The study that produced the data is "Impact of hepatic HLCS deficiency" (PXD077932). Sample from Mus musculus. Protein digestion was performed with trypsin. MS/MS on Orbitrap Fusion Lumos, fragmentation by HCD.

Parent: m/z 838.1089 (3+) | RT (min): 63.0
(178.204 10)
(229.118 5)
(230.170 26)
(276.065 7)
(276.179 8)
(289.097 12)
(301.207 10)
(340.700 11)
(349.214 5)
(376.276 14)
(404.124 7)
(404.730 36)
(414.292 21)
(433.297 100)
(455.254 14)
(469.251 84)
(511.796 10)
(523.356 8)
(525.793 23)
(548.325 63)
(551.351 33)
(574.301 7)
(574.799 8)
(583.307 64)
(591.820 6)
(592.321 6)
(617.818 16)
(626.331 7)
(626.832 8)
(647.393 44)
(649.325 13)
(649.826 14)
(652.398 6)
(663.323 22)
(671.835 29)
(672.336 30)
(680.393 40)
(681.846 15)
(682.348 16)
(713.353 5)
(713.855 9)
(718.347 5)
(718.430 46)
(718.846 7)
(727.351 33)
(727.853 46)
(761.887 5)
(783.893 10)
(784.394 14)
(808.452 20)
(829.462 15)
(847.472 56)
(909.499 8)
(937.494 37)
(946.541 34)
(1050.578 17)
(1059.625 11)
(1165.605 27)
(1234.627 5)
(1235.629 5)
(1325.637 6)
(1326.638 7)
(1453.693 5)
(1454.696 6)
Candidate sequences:
#1 (tmt)-ALHEQEIDC(cam)QLVEAVDGK(tmt)	99%
Molecular formula: C102[13C]8H180N26[15N]2O36S; Precursor mass error: +0.2 ppm; Intensity explained: 82%; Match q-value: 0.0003; From protein: Procollagen galactosyltransferase 1 (Colgalt1, Q8K297); Location: 356-373; Neutral mass: 2511.305 Da
Peak annotations: {"y2": 433.297, "b6^2": 469.251, "b8^2": 583.307, "y3": 548.325, "y6": 847.472, "y5": 718.430, "b10^2 isotope": 727.853, "y4": 647.393, "b4": 680.393, "b6": 937.494, "b5^2": 404.730, "y7": 946.541, "b3": 551.351, "b10^2": 727.351, "b8": 1165.605, "intact tag": 230.170, "b7^2": 525.793, "b9^2": 663.323, "b2": 414.292, "b5": 808.452, "b7": 1050.578, "y6-18": 829.462, "y1": 376.276, "b11^2 isotope": 784.394, "C(cam)Q internal": 289.097, "y8": 1059.625, "b4^2": 340.700, "b1": 301.207, "b11^2": 783.893, "b3^2": 276.179, "a6": 909.499, "a3": 523.356, "b8-17^2": 574.799, "DC(cam) internal": 276.065, "b8-18^2": 574.301, "DC(cam)Q internal": 404.124, "b10-18^2 isotope": 718.846, "b9 isotope": 1326.638, "a4": 652.398, "b9": 1325.637, "b10 isotope": 1454.696, "b10": 1453.693, "ID internal": 229.118, "b10-18^2": 718.347}